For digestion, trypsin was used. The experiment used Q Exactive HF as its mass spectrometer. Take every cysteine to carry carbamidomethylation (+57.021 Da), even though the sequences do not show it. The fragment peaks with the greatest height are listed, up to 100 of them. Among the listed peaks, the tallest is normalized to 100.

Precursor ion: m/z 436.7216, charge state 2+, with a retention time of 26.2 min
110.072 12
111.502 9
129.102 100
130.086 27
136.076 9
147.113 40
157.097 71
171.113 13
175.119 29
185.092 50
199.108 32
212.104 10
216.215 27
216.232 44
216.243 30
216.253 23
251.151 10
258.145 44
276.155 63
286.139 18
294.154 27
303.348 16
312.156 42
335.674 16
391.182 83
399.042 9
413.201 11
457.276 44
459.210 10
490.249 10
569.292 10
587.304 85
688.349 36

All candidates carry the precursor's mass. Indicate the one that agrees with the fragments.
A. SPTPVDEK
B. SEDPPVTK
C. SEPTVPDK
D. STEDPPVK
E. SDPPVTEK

A, peptide SPTPVDEK.

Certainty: high, 99%
Interpreted peaks:
- 147.113: y1
- 276.155: y2
- 391.182: y3
- 490.249: y4
- 587.304: y5
- 294.154: y5^2+
- 688.349: y6
- 185.092: b2
- 286.139: b3
- 129.102: y1-18
- 130.086: y1-17
- 569.292: y5-18
- 335.674: y6-18^2+
- 157.097: a2
- 258.145: a3
- 171.113: int(PT-28)
- 199.108: int(PT)
- 312.156: int(PVD)
- 413.201: int(TPVD)